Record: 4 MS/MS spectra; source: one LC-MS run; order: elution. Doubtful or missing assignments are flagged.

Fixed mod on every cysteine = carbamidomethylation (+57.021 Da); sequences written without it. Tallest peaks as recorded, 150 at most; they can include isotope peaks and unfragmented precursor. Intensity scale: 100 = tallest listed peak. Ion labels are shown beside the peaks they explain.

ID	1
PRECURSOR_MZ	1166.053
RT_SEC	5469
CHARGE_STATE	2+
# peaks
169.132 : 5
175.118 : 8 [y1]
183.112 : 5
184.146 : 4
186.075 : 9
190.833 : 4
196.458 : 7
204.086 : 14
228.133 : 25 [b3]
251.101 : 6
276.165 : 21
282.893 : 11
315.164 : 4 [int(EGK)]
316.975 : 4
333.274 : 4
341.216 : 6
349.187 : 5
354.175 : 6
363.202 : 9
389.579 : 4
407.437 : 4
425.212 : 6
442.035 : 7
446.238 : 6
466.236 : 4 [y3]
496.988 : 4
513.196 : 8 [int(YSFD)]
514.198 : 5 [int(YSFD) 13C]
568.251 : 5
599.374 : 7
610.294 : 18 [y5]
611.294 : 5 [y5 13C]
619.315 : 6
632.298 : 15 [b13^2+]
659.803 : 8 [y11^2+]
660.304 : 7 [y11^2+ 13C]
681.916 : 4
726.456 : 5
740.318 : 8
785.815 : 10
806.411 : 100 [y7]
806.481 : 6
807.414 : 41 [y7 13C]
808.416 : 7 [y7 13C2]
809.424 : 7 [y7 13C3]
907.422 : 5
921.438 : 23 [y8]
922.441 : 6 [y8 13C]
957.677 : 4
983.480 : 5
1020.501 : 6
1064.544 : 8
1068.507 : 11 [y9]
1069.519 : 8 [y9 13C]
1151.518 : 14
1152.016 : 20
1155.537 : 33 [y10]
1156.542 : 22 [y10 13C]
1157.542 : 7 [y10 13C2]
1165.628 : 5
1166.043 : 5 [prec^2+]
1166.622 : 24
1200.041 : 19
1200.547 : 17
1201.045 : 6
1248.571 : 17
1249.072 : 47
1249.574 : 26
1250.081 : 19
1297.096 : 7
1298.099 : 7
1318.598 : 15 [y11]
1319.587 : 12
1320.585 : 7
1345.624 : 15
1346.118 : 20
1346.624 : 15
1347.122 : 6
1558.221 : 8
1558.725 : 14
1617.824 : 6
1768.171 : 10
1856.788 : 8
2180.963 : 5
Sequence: GGLDEEGKGAVYSFDPVGSYQR
Reliability: good
Also possible: nothing close
Mods: none | Matched intensity: 40% | Measured neutral mass: 2330.091 Da

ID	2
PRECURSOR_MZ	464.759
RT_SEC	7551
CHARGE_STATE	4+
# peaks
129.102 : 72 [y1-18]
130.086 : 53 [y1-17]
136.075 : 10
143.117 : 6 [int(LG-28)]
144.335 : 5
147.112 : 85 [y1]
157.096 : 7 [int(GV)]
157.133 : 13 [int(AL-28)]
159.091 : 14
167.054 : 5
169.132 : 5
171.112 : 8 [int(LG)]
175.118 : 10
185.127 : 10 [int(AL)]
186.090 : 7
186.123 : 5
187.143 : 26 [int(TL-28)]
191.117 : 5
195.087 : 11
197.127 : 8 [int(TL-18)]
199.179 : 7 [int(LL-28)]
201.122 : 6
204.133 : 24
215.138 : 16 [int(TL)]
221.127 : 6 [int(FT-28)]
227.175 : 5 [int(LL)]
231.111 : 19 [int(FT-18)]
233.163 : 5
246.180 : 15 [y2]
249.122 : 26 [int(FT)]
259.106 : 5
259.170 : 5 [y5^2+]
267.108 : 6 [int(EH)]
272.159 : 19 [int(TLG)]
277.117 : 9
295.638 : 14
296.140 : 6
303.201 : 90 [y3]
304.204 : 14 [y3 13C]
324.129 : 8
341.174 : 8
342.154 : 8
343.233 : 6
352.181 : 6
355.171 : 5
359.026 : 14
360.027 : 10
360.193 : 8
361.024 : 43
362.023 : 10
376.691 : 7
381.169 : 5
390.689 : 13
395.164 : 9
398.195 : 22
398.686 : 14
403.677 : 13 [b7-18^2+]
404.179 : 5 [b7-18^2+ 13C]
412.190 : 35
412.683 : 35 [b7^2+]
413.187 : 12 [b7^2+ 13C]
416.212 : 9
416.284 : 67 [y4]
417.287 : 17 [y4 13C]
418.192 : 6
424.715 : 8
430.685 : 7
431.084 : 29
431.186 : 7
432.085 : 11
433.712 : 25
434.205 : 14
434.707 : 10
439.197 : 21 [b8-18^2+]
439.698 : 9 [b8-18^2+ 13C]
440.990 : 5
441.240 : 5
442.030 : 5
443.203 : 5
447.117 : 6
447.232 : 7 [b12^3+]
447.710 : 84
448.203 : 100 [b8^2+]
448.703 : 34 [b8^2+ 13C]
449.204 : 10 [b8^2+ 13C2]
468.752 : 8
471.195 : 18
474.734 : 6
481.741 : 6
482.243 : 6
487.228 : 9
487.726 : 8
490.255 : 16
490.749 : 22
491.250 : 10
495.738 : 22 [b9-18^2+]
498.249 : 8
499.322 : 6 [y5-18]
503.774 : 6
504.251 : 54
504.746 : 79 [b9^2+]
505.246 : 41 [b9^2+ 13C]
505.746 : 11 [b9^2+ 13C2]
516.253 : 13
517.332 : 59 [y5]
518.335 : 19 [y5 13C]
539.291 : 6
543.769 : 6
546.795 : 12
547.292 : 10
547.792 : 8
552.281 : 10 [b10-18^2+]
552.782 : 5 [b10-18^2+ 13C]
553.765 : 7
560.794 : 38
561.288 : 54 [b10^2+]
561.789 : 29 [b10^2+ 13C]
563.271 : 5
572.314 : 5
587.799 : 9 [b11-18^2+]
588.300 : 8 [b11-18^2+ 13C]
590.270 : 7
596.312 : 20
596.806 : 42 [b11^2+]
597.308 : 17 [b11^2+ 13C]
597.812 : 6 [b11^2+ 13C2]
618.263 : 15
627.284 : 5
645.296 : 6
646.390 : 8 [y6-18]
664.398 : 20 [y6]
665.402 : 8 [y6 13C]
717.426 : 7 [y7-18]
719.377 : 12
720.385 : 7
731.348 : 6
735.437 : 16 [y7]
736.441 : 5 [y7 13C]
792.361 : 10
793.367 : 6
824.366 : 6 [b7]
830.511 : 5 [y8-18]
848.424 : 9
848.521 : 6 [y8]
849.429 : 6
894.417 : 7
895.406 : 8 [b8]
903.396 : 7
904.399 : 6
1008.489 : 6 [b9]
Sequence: N(deam)GQTREHALLAFTLGVK
Reliability: fair
Also possible: NGQTREHALLAFTLGVK with an M+1 precursor - speculative
A deamidated peptide is hard to tell from a heavier isotope of the unmodified one.
Measured neutral mass: 1855.007 Da

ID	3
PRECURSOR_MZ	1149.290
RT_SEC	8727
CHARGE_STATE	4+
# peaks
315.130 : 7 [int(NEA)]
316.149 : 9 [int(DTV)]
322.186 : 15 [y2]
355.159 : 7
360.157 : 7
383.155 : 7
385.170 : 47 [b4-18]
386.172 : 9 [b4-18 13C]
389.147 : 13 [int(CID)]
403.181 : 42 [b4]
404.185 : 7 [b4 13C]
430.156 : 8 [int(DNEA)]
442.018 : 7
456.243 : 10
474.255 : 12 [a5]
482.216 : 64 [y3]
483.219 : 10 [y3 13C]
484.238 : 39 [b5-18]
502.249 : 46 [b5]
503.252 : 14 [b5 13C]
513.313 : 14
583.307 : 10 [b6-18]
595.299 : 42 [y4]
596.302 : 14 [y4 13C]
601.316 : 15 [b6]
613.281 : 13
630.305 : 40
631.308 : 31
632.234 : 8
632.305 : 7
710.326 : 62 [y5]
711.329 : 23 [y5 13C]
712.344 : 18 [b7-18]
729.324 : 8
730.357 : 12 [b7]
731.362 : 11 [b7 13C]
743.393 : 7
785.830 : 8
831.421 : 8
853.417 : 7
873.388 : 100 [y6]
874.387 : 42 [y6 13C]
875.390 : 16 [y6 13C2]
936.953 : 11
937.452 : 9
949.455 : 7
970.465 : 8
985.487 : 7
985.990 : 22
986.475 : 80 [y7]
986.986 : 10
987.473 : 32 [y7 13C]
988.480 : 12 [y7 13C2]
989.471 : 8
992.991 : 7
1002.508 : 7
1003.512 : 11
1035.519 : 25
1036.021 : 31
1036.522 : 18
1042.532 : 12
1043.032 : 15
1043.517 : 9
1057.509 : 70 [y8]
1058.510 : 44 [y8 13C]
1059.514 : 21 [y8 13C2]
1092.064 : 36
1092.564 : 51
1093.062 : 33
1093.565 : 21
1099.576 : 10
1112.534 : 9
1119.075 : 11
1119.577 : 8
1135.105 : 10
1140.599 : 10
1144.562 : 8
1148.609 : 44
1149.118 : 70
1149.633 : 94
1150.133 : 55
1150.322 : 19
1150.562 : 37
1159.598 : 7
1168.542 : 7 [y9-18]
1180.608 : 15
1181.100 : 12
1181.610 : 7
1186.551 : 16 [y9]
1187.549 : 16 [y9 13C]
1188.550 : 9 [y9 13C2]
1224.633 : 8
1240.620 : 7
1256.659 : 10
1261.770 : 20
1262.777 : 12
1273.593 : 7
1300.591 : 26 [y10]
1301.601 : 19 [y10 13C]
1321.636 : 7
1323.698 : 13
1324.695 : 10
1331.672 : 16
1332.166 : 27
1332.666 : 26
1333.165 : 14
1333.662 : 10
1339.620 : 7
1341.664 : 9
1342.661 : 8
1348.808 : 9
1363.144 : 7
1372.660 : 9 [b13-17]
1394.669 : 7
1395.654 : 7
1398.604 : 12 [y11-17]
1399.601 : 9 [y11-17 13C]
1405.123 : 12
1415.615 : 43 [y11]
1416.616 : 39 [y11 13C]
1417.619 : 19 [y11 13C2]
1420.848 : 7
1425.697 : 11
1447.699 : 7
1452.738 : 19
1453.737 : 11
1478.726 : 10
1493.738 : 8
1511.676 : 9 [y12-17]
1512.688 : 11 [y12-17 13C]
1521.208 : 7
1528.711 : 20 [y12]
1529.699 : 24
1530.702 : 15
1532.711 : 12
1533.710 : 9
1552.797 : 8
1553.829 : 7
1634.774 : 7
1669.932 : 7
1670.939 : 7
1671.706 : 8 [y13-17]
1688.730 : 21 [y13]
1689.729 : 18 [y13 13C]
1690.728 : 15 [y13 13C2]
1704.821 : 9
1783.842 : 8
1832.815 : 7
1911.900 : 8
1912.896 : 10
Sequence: VSDTVVEPYNATLSVHQLLENTDETFCIDNEALYDICFR with an M+3 precursor
Reliability: tentative
Also possible: VSDTVVEPYN(deam)ATLSVHQLLENTDETFCIDNEALYDICFR with an M+2 precursor - speculative; VSDTVVEPYNATLSVHQLLEN(deam)TDETFCIDNEALYDICFR with an M+2 precursor - speculative
A deamidated peptide is hard to tell from a heavier isotope of the unmodified one.
Measured neutral mass: 4593.131 Da (M+3 peak)

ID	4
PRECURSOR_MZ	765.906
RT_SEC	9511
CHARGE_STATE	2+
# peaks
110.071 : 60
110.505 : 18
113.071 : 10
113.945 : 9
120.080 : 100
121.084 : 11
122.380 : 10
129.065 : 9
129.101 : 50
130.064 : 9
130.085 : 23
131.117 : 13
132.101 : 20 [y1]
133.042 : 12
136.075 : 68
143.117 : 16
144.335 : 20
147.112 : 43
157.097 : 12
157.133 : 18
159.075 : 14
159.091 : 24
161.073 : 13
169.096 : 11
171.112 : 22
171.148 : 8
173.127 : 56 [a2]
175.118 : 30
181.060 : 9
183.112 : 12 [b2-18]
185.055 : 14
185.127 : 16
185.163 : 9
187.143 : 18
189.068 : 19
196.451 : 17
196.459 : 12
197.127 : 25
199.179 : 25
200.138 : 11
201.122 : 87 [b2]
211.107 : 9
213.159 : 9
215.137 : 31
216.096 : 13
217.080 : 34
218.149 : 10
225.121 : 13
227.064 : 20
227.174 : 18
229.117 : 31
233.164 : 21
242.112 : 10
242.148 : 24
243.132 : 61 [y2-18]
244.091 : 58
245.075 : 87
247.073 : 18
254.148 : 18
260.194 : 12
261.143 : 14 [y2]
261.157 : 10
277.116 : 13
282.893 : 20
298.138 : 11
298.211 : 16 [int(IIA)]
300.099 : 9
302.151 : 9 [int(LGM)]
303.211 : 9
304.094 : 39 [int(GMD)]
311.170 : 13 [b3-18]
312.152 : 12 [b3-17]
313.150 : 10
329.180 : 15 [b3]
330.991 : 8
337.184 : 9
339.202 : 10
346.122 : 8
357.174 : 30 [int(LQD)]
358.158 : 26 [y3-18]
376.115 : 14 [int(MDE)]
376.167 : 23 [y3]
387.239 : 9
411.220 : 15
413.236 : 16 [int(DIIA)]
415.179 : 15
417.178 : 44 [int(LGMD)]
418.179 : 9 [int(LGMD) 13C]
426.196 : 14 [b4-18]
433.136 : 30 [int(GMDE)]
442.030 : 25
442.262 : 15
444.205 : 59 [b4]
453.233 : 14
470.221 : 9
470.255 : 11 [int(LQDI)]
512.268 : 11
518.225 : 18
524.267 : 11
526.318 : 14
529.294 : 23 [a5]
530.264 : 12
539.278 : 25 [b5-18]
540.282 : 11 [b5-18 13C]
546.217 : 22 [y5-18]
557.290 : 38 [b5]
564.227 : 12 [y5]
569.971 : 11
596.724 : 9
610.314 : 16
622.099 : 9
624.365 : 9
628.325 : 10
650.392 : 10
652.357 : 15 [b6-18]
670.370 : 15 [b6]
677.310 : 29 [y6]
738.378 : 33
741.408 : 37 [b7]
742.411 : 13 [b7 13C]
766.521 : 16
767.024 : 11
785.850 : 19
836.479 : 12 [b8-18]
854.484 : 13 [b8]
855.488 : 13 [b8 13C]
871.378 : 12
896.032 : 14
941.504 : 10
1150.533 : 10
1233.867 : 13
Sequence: SLQDIIAILGMDEL
Reliability: firm
Also possible: nothing close
Mods: none | Matched intensity: 34% | Measured neutral mass: 1529.797 Da

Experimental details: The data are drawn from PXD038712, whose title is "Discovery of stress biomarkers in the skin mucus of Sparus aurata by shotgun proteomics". The material is from Sparus aurata. Skin mucus diluted, solubilised with DTT/EDTA buffer, cleaned up with a 2D clean-up kit, SP3 preparation, trypsin/LysC digestion; nanoLC C18 (50 cm) on Q Exactive, positive DDA top-10 HCD. Sample conditions: material: skin mucus; treatment: hypoxia. The digest was prepared with trypsin. Tandem mass spectra were obtained on Q Exactive.